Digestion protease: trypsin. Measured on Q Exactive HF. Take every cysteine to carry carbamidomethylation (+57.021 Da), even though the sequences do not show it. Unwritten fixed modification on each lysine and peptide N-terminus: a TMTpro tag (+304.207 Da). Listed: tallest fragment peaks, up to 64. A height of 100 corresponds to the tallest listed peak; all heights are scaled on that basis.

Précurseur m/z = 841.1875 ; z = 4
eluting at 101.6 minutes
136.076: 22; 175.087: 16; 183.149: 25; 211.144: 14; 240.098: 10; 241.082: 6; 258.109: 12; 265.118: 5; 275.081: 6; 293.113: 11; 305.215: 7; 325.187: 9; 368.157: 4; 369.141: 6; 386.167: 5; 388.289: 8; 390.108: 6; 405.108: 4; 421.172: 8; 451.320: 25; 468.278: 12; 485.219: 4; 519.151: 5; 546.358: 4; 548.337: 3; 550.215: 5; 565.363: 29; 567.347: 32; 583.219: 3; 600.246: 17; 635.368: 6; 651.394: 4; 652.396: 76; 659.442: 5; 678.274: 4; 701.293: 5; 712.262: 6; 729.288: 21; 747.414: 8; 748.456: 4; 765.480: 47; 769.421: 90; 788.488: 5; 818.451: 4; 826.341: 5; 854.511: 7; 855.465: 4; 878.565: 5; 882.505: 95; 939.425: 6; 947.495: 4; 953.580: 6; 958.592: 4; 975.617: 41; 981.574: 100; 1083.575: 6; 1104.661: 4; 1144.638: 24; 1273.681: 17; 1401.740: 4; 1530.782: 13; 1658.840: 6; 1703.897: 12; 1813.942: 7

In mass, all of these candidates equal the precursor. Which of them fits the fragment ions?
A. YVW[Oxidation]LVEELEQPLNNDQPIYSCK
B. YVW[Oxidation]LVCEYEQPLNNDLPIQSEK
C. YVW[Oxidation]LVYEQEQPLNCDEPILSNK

Choice C (YVW[Oxidation]LVYEQEQPLNCDEPILSNK). Totals of matched b and y ions: 6 for A, 6 for B and 18 for C.

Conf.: 90%
Interpreted peaks:
* 136.076 = Y immonium
* 183.149 = PL-CO internal
* 211.144 = PL internal
* 240.098 = EQ-H2O internal
* 258.109 = EQ internal
* 265.118 = YE-CO internal
* 275.081 = NC internal
* 293.113 = YE internal
* 305.215 = whole tag
* 325.187 = PLN internal
* 368.157 = QEQ-H2O internal
* 386.167 = QEQ internal
* 390.108 = NCD internal
* 405.108 = CDE internal
* 421.172 = YEQ internal
* 451.320 = y1
* 468.278 = b1
* 485.219 = PLNC internal
* 519.151 = NCDE internal
* 548.337 = y2-NH3
* 550.215 = YEQE internal
* 565.363 = y2
* 567.347 = b2
* 600.246 = PLNCD internal
* 635.368 = y3-NH3
* 652.396 = y3
* 729.288 = PLNCDE internal
* 748.456 = y4-NH3
* 765.480 = y4
* 769.421 = b3
* 854.511 = a4
* 878.565 = y5
* 882.505 = b4
* 953.580 = a5
* 958.592 = y6-NH3
* 975.617 = y6
* 981.574 = b5
* 1104.661 = y7
* 1144.638 = b6
* 1273.681 = b7
* 1401.740 = b8
* 1530.782 = b9
* 1658.840 = b10
* 1703.897 = y12
* 1813.942 = y13-H2O